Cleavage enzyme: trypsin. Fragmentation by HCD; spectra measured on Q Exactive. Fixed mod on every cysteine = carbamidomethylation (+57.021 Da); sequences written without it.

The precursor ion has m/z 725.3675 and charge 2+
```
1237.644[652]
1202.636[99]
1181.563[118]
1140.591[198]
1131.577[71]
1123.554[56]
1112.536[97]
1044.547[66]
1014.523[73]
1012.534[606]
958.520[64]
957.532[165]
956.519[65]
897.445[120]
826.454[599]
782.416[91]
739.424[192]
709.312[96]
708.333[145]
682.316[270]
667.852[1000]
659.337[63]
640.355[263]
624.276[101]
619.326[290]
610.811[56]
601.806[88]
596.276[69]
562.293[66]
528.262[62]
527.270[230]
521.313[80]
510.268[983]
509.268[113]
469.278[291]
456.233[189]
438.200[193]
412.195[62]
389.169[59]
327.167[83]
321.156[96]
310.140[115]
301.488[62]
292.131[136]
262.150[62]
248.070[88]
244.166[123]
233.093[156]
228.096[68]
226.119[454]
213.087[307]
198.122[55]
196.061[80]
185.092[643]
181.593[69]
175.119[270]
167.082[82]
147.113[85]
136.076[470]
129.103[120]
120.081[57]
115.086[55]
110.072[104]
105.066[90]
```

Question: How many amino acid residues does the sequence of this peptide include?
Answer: 13 amino acid residues.

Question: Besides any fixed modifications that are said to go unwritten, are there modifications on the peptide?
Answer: No, nothing to report.

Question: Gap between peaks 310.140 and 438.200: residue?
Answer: That is a gap of 128.060, so it matches glutamine (Q) (residue mass 128.059).

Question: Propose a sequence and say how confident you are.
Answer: DPPQWSVLAGHSR
Estimated confidence: 0.99

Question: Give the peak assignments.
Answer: immonium H 110.072, y1 175.119, a2 185.092, internal-PQ-CO 198.122, b2 213.087, internal-PQ 226.119, y2 262.150, b3-H2O 292.131, b3 310.140, internal-PQW 412.195, b4 438.200, y4 456.233, y5 527.270, y10-NH3^2 562.293, y11-NH3^2 610.811, y11^2 619.326, b5 624.276, y6 640.355, y12-NH3^2 659.337, y12^2 667.852, y7 739.424, y8 826.454, y9 1012.534, y10 1140.591, y11 1237.644

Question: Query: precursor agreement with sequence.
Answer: Calculated m/z 725.3653 implies an error of +3.0 ppm.

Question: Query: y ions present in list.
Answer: y1, y2, y4, y5, y6, y7, y8, y9, y10, y11 and y12.

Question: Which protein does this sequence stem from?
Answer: Talin-1 (TLN1, P54939, Gallus gallus), residues 1625 to 1637.

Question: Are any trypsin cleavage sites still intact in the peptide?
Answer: None were missed.